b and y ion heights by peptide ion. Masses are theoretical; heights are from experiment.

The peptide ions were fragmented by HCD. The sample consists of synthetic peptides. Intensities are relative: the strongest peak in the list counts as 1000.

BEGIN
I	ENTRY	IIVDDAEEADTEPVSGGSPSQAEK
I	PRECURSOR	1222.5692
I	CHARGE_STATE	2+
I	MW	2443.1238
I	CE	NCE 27
         ProductMz Relative intensity              label
          227.1754                133                 b2
          347.1925                133                 y3
          627.3348                 67                 b6
          659.3359                333                 y6
          756.3774                 67                 b7
          803.3893                133                 y8
          860.4108                267                 y9
          885.4200                133                 b8
          947.4429                333                y10
          956.4571                133                 b9
         1071.4840                133                b10
         1143.5641               1000                y12
         1172.5317                133                b11
         1272.6067                133                y13
         1301.5743                133                b12
         1373.6543                133                y14
         1488.6813                200                y15
         1559.7184                133                y16
         1817.8036                133                y18
END

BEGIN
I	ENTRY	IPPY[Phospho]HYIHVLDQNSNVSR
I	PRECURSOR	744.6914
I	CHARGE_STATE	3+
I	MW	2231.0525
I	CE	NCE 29
         ProductMz Relative intensity              label
          175.1190                 39                 y1
          211.1441                216                 b2
          262.1510                 39                 y2
          551.2495                 98               b8²⁺
          562.2944                 39                 y5
          566.2913                 20              y10²⁺
          600.7837                157               b9²⁺
          634.8207                118              y11²⁺
          657.3257                 39              b10²⁺
          676.3373                 78                 y6
          714.8392                 39              b11²⁺
          804.3959                177                 y7
          841.4239                 39              y14²⁺
          851.3488                 98                 b6
          919.4228                235                 y8
          964.4329                 59                 b7
         1011.4651               1000              y16²⁺
         1032.5068                334                 y9
         1059.9915                137              y17²⁺
         1131.5753                118                y10
         1268.6342                 78                y11
END

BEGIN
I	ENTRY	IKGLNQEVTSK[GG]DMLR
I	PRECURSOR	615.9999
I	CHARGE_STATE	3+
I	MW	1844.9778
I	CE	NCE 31
         ProductMz Relative intensity              label
          175.1190                210                 y1
          242.1863                150                 b2
          288.2030                 90                 y2
          299.2078                 40                 b3
          327.7003                 30               b6²⁺
          388.7078                 80               y5²⁺
          392.2216                130               b7²⁺
          412.2918                 30                 b4
          419.2435                220                 y3
          432.2238                200               y6²⁺
          441.7558                 20               b8²⁺
          482.7477                280               y7²⁺
          492.2797                 40               b9²⁺
          526.3348                 40                 b5
          532.2819                 50               y8²⁺
          534.2704                450                 y4
          654.3933                110                 b6
          660.8325                 50              y10²⁺
          714.3781                 30              b12²⁺
          717.8539                 80              y11²⁺
          774.3959                 60              y12²⁺
          776.4083                300                 y5
          783.4359                360                 b7
          802.9067                250              y13²⁺
          863.4404                610                 y6
          866.9542                340              y14²⁺
          882.5043                130                 b8
          964.4880               1000                 y7
          983.5520                 50                 b9
         1063.5564                330                 y8
         1070.5841                 30                b10
         1192.5990                130                 y9
         1320.6576                 30                y10
END

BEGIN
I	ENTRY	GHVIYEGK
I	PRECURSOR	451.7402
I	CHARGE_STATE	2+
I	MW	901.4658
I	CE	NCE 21
         ProductMz Relative intensity              label
          147.1128                 70                 y1
          195.0876               1000                 b2
          204.1343                480                 y2
          294.1561                500                 b3
          333.1768                 70                 y3
          407.2401                100                 b4
          423.2294                140               y7²⁺
          496.2402                170                 y4
          570.3035                 50                 b5
          609.3243                540                 y5
          699.3461                290                 b6
          708.3926                950                 y6
          756.3675                 70                 b7
END

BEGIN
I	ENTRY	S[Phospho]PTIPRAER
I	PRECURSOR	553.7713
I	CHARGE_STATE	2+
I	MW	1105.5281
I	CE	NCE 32
         ProductMz Relative intensity              label
          175.1190                140                 y1
          314.6799                120               y5²⁺
          371.2219                 60               y6²⁺
          375.1987                 20                 y3
          421.7458                170               y7²⁺
          470.2722               1000               y8²⁺
          628.3525                 90                 y5
          741.4366                 20                 y6
END

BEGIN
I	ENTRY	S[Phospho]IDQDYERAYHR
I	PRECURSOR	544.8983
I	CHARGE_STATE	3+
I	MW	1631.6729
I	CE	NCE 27
         ProductMz Relative intensity              label
          175.1190                 30                 y1
          351.6934                 10               y5²⁺
          416.2146                 10               y6²⁺
          497.7463                 80               y7²⁺
          555.2598                130               y8²⁺
          619.2891                320               y9²⁺
          676.8026               1000              y10²⁺
          733.3445                100              y11²⁺
END

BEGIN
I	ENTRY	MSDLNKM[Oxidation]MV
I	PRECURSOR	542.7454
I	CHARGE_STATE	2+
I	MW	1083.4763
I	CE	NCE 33
         ProductMz Relative intensity              label
          118.0863                560                 y1
          219.0798                690                 b2
          249.1267                350                 y2
          334.1067                900                 b3
          396.1621                340                 y3
          524.2571                540                 y4
          561.2337                140                 b5
          638.3000                600                 y5
          689.3287                800                 b6
          751.3841                240                 y6
          836.3641               1000                 b7
          866.4110                440                 y7
          953.4431                910                 y8
          967.4046                310                 b8
END

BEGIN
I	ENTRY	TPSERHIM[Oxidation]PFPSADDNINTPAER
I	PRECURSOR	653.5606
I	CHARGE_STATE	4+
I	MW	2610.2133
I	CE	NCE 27
         ProductMz Relative intensity              label
          175.1190                 42                 y1
          188.1030                 10               y3²⁺
          199.1077                 10                 b2
          236.6293                104               y4²⁺
          286.1397                 10                 b3
          287.1532                 21               y5²⁺
          304.1616                 21                 y2
          375.1987                 21                 y3
          400.7167                 21               y7²⁺
          415.1823                 10                 b4
          472.2514                510                 y4
          484.7346                 73               b8²⁺
          528.2488                 31              b14³⁺
          566.5911                 31              b15³⁺
          573.2991                229                 y5
          604.6054                 31              b16³⁺
          606.7952                198              b10²⁺
          642.3001                 73              b17³⁺
          655.3215                 21              b11²⁺
          687.3420               1000                 y6
          698.8375                 94              b12²⁺
          713.9970                 52              b19³⁺
          734.3561                167              b13²⁺
          791.8696                188              b14²⁺
          800.4261                 73                 y7
          821.4265                 52                 b7
          849.3831                365              b15²⁺
          906.4045                896              b16²⁺
          914.4690                 31                 y8
          962.9465                 94              b17²⁺
          968.4619                 42                 b8
         1019.9680                 21              b18²⁺
         1212.5830                 42                b10
END

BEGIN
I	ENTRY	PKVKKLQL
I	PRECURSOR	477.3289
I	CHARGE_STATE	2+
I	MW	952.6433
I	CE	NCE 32
         ProductMz Relative intensity              label
          132.1019                 70                 y1
          226.1550                640                 b2
          260.1605                100                 y2
          325.2234                330                 b3
          347.7523                 60               b6²⁺
          364.7551                 20               y6²⁺
          373.2445                 60                 y3
          411.7816                290               b7²⁺
          428.8026                510               y7²⁺
          453.3184                 90                 b4
          501.3395                280                 y4
          581.4133                 80                 b5
          629.4344                470                 y5
          694.4974                120                 b6
          728.5029               1000                 y6
          822.5560                 40                 b7
          856.5978                390                 y7
END

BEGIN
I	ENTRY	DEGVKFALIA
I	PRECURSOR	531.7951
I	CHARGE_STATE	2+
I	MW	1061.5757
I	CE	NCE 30
         ProductMz Relative intensity              label
          203.1390                250                 y2
          245.0768                110                 b2
          302.0983                100                 b3
          374.1872                 10               b7²⁺
          401.1667                 70                 b4
          430.7292                 20               b8²⁺
          529.2617                 20                 b5
          662.4236                 40                 y6
          676.3301                 40                 b6
          747.3672                240                 b7
          818.5134                 40                 y8
          860.4512               1000                 b8
          973.5353                 50                 b9
END

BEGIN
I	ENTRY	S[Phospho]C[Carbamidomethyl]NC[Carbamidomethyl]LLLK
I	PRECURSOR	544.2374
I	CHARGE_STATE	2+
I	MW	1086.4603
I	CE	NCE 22
         ProductMz Relative intensity              label
          147.1128               1000                 y1
          260.1969                690                 y2
          328.0363                120                 b2
          373.2809                300                 y3
          460.7383                120               y7²⁺
          486.3650                160                 y4
          646.3956                620                 y5
          715.1939                 50                 b5
          760.4386                620                 y6
          920.4692                110                 y7
END